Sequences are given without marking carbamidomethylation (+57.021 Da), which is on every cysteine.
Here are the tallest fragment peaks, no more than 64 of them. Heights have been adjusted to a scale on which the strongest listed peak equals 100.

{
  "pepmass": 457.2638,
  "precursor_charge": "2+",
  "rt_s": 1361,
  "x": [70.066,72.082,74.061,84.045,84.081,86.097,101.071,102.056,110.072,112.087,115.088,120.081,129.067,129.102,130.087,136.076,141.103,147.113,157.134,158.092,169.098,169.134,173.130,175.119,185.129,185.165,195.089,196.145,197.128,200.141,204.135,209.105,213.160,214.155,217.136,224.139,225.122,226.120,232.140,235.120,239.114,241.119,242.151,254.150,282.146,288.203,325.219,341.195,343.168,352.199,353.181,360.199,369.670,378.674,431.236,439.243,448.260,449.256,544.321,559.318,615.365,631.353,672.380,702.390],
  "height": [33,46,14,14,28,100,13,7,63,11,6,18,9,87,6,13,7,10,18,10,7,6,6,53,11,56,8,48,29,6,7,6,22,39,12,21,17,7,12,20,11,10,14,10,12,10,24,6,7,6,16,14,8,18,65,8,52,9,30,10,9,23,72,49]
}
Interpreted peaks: 175.119 (y1); 232.140 (y2); 360.199 (y3); 431.236 (y4); 544.321 (y5); 672.380 (y7); 242.151 (b2); 158.092 (y1-NH3); 224.139 (b2-H2O); 225.122 (b2-NH3); 282.146 (b3-NH3); 352.199 (b4-H2O); 353.181 (b4-NH3); 101.071 (a1); 214.155 (a2); 448.260 (prec-H2O++); 129.067 (internal GA); 157.134 (internal AI-CO); 185.129 (internal AI); 84.045 (Q-NH3 immonium); 86.097 (L/I immonium); 112.087 (R-NH3 immonium)
Peptide candidates:
#1 QLGAIAQGR 0.99
Molecular formula: C38H68N14O12
Theoretical neutral mass: 912.5141 Da
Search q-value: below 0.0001
Protein match: Uncharacterized protein (FRAAL5636, Q0RE43)
Precursor neutral mass: 912.513 Da
Residues the ladder does not order: Q1-L2, G3-A4

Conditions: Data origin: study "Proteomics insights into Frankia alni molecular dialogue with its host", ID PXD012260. The sample originates from Frankia alni ACN14a. The sample: strain: ACN14a. Enzyme used for proteolysis: trypsin. Measurements were performed with Q Exactive as the instrument.